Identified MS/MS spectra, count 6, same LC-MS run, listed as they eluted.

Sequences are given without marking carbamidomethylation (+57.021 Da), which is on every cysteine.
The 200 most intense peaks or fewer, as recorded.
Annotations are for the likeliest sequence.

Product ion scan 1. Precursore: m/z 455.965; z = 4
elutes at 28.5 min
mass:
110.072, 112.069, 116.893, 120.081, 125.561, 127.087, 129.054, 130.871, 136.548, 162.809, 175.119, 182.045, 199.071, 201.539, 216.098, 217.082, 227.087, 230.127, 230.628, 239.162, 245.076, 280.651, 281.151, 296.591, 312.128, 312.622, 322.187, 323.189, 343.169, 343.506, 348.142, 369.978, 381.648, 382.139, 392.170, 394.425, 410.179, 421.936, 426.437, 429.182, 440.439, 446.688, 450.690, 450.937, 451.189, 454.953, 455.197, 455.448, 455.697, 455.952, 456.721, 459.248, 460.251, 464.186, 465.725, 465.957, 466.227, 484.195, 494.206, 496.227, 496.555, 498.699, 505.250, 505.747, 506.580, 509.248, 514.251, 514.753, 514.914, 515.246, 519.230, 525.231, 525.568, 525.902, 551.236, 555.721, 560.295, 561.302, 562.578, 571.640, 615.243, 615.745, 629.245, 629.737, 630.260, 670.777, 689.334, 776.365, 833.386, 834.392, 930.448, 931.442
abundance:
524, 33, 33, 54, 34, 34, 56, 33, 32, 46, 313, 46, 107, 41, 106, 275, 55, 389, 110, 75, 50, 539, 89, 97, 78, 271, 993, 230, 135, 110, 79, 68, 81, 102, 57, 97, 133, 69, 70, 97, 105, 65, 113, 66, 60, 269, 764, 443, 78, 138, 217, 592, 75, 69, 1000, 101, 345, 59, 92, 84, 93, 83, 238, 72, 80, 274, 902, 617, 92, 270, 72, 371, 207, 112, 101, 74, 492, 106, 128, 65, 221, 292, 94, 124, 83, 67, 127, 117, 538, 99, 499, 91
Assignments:
ion	m/z
y1 +R	175.119
y2 +F	322.187
y3 +H	459.248
y3^2	230.127
y4 +T	560.295
y4^2	280.651
y5 +E	689.334
y6 +S	776.365
y7 +G	833.386
y8 +P	930.448
y8^2	465.725
y9^2 +P	514.251
y9^3	343.169
b6^2	312.622
b7^2 +A	348.142
y9-H2O^2	505.250
internal ES-H2O	199.071
internal ES	217.082
Imm-H	110.072
Imm-F	120.081
y3^2 isotope	230.628
y4^2 isotope	281.151
y2 isotope	323.189
y9^3 isotope	343.506
y3 isotope	460.251
y8^2 isotope	466.227
y9-H2O^2 isotope	505.747
y9^2 isotope	514.753
y4 isotope	561.302
y7 isotope	834.392
Best hit: [+42.0106]-NESGGHAVPPGSETHFR
Reliability: very strong
Alternative assignments: none close
Organism: Homo sapiens

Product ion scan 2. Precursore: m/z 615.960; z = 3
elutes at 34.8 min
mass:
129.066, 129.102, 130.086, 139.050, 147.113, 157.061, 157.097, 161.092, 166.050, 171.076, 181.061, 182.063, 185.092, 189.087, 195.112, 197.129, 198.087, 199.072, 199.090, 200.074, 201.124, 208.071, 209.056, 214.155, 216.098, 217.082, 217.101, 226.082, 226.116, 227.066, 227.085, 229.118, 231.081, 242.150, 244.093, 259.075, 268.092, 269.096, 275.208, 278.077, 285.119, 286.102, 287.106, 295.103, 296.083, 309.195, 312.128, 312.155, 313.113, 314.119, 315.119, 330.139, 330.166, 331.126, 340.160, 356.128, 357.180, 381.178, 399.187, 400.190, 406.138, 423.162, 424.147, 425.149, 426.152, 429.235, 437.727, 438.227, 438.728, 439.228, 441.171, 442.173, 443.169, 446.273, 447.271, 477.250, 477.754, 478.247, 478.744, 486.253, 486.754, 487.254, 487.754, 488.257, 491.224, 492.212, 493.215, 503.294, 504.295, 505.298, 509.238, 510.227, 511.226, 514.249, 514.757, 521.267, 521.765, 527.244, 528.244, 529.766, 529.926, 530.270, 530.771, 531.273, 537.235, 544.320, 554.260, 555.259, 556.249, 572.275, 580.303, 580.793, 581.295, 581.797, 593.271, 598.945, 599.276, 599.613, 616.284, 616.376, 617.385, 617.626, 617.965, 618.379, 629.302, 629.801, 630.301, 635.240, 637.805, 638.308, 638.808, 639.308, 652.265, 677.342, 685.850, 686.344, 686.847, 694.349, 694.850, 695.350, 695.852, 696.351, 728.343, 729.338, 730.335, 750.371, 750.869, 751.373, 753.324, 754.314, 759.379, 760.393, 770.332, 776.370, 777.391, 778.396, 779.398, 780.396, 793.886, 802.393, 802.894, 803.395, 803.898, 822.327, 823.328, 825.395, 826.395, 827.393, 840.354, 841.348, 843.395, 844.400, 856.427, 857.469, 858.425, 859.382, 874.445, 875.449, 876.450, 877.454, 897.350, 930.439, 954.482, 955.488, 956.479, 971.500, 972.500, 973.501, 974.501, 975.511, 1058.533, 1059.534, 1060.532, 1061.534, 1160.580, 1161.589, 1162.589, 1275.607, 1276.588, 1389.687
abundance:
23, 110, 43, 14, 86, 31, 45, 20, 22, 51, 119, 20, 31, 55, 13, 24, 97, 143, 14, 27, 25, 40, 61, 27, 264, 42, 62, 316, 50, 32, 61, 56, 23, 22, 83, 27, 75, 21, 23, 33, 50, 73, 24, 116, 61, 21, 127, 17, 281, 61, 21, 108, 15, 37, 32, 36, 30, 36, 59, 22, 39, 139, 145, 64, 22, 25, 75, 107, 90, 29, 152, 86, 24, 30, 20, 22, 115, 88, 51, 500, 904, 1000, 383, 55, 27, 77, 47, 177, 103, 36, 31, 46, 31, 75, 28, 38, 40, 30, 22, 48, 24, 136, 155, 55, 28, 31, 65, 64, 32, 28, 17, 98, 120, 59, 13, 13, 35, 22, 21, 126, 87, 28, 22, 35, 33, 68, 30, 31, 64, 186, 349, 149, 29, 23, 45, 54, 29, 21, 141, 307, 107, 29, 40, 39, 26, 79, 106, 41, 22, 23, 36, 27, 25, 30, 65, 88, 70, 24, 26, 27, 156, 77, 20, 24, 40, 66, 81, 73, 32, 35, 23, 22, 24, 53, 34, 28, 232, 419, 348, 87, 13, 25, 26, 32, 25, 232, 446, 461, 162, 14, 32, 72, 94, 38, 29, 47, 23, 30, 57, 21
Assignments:
ion	m/z
y1 +K	147.113
y2 +K	275.208
y7	777.391
y8 +P	874.445
y8^2	437.727
y9 +P	971.500
y9^2	486.253
y10 +S	1058.533
y10^2	529.766
y12^2 +DT	637.805
y13^2 +L	694.349
b2 +EN	244.093
b3 +S	331.126
b5 +QL	572.275
y1-H2O	129.102
y1-NH3	130.086
y5-NH3	487.254
y9-NH3	954.482
b2-H2O	226.082
b2-NH3	227.066
b3-H2O	313.113
b4-H2O	441.171
b5-H2O	554.260
b7-H2O	770.332
a2	216.098
internal NSQ-H2O	312.128
internal LDT-H2O	312.155
internal NSQ	330.139
internal LDT	330.166
internal QLD	357.180
internal SPPC	442.173
a2 isotope	217.101
b2-H2O isotope	227.085
b3-H2O isotope	314.119
y5-NH3 isotope	488.257
Best hit: ENSQLDTSPPCLGGN[+0.9840]KK
Reliability: very strong
Alternative assignments: none close
Organism: Homo sapiens

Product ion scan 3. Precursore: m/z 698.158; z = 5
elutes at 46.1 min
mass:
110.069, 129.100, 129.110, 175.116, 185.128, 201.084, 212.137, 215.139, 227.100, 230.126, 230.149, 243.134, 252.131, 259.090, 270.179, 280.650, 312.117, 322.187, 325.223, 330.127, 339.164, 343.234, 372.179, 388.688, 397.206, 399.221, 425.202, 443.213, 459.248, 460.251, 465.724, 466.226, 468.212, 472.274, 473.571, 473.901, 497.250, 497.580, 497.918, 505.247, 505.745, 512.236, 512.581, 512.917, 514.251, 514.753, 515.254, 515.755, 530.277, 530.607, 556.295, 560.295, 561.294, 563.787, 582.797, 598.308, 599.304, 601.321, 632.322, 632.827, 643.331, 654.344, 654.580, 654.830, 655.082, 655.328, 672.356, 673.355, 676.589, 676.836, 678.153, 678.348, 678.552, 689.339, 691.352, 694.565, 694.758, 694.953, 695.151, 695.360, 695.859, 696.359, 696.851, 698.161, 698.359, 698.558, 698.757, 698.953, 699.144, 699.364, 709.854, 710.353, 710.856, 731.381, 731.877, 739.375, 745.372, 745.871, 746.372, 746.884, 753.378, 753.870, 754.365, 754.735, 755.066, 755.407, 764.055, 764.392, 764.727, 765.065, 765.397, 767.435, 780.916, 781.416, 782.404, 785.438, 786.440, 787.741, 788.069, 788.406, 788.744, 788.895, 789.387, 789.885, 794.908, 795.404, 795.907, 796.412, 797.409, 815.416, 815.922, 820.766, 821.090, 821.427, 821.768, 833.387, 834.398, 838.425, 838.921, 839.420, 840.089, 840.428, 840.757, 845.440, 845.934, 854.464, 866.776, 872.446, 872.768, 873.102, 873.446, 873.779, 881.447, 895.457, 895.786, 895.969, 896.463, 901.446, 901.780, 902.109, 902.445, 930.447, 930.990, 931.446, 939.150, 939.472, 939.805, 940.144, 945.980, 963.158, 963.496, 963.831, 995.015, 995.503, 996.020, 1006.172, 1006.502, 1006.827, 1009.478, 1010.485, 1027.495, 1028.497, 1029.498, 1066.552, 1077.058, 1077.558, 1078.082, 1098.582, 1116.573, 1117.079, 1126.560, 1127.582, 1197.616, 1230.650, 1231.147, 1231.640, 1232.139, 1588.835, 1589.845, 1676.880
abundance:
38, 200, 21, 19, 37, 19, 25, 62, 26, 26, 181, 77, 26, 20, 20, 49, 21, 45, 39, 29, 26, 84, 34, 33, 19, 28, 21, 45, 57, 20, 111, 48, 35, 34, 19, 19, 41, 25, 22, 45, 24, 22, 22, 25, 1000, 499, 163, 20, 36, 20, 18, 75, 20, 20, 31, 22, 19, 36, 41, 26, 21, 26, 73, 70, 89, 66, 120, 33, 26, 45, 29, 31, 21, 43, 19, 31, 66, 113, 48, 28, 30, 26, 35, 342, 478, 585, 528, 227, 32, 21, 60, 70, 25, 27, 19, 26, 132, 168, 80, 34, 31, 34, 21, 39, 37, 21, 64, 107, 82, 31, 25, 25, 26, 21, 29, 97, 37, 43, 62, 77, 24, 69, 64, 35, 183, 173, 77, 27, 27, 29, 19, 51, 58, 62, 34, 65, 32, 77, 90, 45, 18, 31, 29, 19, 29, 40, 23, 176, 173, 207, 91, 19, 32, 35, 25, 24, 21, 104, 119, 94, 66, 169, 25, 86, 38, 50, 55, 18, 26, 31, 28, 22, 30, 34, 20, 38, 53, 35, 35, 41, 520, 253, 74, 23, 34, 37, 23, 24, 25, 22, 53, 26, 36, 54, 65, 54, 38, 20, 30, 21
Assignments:
ion	m/z
y1 +R	175.116
y2 +F	322.187
y3 +H	459.248
y3^2	230.126
y4 +T	560.295
y4^2	280.650
y5 +E	689.339
y6^2 +S	388.688
y7 +G	833.387
y8 +P	930.447
y8^2	465.724
y9 +P	1027.495
y9^2	514.251
y10 +V	1126.560
y10^2	563.787
y15^3	512.581
y23^3	840.089
y24^3 +P	872.446
y25^3 +S	901.446
y26^3 +L	939.150
b2 +TK	230.149
b3 +L	343.234
b4 +E	472.274
b5 +E	601.321
b6 +A	672.356
b7 +L	785.438
b10 +SPE	1098.582
b11 +V	1197.616
b20^2	1077.058
b21^3 +H	764.055
b22^3 +A	787.741
b23^2 +V	1230.650
b23^3	820.766
y9-H2O	1009.478
y9-H2O^2	505.247
b2-H2O	212.137
b3-H2O	325.223
b6-H2O	654.344
b7-H2O	767.435
b8-H2O	854.464
prec-H2O^5	694.565
prec-NH3^5	694.758
prec^5	698.161
internal AL	185.128
internal LE-CO	215.139
internal PE	227.100
internal LE	243.134
internal EE	259.090
internal EEA-H2O	312.117
internal EEA	330.127
internal PPGS	339.164
internal LEE	372.179
internal LEEA	443.213
internal PPGSE	468.212
Imm-H	110.069
y3 isotope	460.251
y8^2 isotope	466.226
y9-H2O^2 isotope	505.745
y15^3 isotope	512.917
y9^2 isotope	514.753
y9^2 2nd isotope	515.254
y9^2 3rd isotope	515.755
y4 isotope	561.294
b6 isotope	673.355
prec-NH3^5 isotope	694.953
prec-NH3^5 2nd isotope	695.151
prec^5 isotope	698.359
prec^5 2nd isotope	698.558
prec^5 3rd isotope	698.757
b21^3 isotope	764.392
b21^3 2nd isotope	764.727
b21^3 3rd isotope	765.065
b7 isotope	786.440
b22^3 isotope	788.069
b22^3 2nd isotope	788.406
b22^3 3rd isotope	788.744
y23^3 isotope	840.428
y23^3 2nd isotope	840.757
y25^3 isotope	901.780
y25^3 2nd isotope	902.109
y25^3 3rd isotope	902.445
y8 isotope	931.446
y9-H2O isotope	1010.485
y9 isotope	1028.497
y9 2nd isotope	1029.498
b20^2 isotope	1077.558
b23^2 isotope	1231.147
b23^2 2nd isotope	1231.640
b23^2 3rd isotope	1232.139
Best hit: TKLEEALSPEVLELRNESGGHAVPPGSETHFR
Reliability: very strong
Alternative assignments: none close
Organism: Homo sapiens

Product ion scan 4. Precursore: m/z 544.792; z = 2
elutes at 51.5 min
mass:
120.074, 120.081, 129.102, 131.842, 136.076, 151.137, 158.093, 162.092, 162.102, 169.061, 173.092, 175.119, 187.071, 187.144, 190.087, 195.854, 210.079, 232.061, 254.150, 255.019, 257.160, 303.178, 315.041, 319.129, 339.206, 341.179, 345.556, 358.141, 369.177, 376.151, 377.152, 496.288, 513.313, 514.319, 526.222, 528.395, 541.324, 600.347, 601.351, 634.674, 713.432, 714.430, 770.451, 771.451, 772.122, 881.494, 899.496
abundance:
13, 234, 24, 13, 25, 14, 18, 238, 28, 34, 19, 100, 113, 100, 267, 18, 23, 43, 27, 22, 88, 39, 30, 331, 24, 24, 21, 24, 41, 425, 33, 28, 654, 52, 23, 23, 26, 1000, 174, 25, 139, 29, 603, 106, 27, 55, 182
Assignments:
ion	m/z
y1 +R	175.119
y2 +Q	303.178
y4 +PL	513.313
y4^2	257.160
y5 +S	600.347
y6 +L	713.432
y7 +G	770.451
y8 +E	899.496
b1 +[+42.0106]-F	190.087
b2 +E	319.129
b3 +G	376.151
y1-NH3	158.093
y4-NH3	496.288
b3-H2O	358.141
a1	162.092
internal EG-H2O	169.061
internal EG	187.071
Imm-F	120.081
b3 isotope	377.152
y4 isotope	514.319
y5 isotope	601.351
y6 isotope	714.430
y7 isotope	771.451
Best hit: [+42.0106]-FEGLSPLQR
Reliability: very strong
Alternative assignments: none close
Organism: Homo sapiens

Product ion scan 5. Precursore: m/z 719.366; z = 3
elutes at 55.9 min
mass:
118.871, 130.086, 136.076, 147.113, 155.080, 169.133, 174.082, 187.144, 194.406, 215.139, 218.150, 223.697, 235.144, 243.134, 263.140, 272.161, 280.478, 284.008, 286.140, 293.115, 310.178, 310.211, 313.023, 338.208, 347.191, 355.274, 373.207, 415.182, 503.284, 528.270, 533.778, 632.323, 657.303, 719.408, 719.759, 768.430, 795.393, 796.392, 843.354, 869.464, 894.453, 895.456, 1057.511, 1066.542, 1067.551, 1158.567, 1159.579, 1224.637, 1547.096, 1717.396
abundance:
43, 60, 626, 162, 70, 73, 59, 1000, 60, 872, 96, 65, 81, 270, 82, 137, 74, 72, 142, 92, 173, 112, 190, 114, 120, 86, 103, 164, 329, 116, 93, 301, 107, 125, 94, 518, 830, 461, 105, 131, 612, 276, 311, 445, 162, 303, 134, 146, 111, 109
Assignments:
ion	m/z
y1 +K	147.113
y2 +A	218.150
y3 +E	347.191
y5 +GV	503.284
y6 +E	632.323
y7 +Y	795.393
y8 +V	894.453
y9 +Y	1057.511
y10 +T	1158.567
b2 +EI	243.134
b5 +IGD	528.270
b6 +E	657.303
b8 +LV	869.464
y1-NH3	130.086
b3-H2O	338.208
a2	215.139
internal YV-CO	235.144
internal YV	263.140
internal IGD	286.140
internal YE	293.115
internal IGDE	415.182
Imm-Y	136.076
y7 isotope	796.392
y8 isotope	895.456
y10 isotope	1159.579
Best hit: EIIGDELVQTYVYEGVEAK as its M+1 isotope
Reliability: strong
Alternative assignments: none close
Organism: Homo sapiens

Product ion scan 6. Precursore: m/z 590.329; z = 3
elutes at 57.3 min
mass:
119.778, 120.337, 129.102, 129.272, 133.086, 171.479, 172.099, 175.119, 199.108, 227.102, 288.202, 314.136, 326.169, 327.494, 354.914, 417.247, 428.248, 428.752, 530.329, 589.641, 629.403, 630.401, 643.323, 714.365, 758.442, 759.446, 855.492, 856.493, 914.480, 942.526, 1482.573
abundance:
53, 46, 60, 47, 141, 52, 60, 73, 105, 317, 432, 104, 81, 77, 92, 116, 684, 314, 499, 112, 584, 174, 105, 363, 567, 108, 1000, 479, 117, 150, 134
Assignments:
ion	m/z
y1 +R	175.119
y2 +L	288.202
y3 +E	417.247
y4 +L	530.329
y5 +V	629.403
y6 +E	758.442
y7 +P	855.492
y7^2	428.248
y8 +S	942.526
b5	643.323
b6 +A	714.365
b8 +LS	914.480
internal PE-CO	199.108
internal PE	227.102
internal SPE	314.136
internal PEV	326.169
y7^2 isotope	428.752
y5 isotope	630.401
y6 isotope	759.446
y7 isotope	856.493
Best hit: [+42.0106]-TKLEEALSPEVLELR
Reliability: very strong
Alternative assignments: none close
Organism: Homo sapiens

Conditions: organism=Homo sapiens. Protein digestion was performed with trypsin. Ions fragmented via HCD.